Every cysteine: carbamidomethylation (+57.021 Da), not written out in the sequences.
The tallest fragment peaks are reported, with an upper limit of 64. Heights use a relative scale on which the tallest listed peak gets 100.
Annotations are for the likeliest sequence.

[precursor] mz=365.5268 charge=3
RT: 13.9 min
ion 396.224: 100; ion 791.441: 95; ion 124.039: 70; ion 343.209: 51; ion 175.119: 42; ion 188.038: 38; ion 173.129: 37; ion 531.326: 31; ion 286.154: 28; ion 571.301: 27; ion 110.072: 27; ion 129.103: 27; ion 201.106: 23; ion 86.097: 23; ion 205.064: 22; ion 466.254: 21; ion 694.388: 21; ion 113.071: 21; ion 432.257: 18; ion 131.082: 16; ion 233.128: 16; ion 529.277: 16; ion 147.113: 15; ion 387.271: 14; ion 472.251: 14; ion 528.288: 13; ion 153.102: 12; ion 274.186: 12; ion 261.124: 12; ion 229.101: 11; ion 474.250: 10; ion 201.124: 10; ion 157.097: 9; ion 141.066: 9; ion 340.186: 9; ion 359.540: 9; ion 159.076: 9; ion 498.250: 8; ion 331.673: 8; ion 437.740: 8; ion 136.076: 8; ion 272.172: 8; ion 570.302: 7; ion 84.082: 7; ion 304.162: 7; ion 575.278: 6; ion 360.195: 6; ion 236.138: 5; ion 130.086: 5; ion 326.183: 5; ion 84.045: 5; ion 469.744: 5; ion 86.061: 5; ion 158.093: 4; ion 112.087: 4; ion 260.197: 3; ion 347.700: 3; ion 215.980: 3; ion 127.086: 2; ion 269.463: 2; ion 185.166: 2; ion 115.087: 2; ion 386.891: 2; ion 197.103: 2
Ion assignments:
| m/z | ion |
|---|---|
| 175.119 | y1 +R |
| 304.162 | y2 +E |
| 432.257 | y3 +K |
| 531.326 | y4 +V |
| 694.388 | y5 +Y |
| 347.700 | y5(2+) |
| 791.441 | y6 +P |
| 396.224 | y6(2+) |
| 469.744 | y7(2+) +M[Oxidation] |
| 498.250 | y8(2+) +G |
| 157.097 | b2 +VG |
| 158.093 | y1-17 |
| 286.154 | y2-18 |
| 437.740 | y7-64(2+) |
| 466.254 | y8-64(2+) |
| 129.103 | a2 |
| 360.195 | internal PYV |
| 84.045 | immonium E-18 |
| 84.082 | immonium K-17 |
| 112.087 | immonium R-17 |
| 136.076 | immonium Y |
Top hit: VGM[Oxidation]PYVKER
Confidence: 0.99
Close rivals: none
Molecular formula: C48H79N13O14S
Theoretical neutral mass: 1093.5590 Da
Bonds covered: 8 of 8
Protein match: Small ribosomal subunit protein uS2 (rpsB, Q0RDQ4)
Organism: Frankia alni
Measured neutral mass: 1093.559 Da
Residues the ladder does not order: none

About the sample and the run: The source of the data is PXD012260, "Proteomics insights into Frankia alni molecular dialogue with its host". Source species: Frankia alni ACN14a. Proteins briefly run into SDS-PAGE, excised as a single band, trypsin-digested; peptides analysed by nanoLC-MS/MS on a Q Exactive HF. The digest was prepared with trypsin.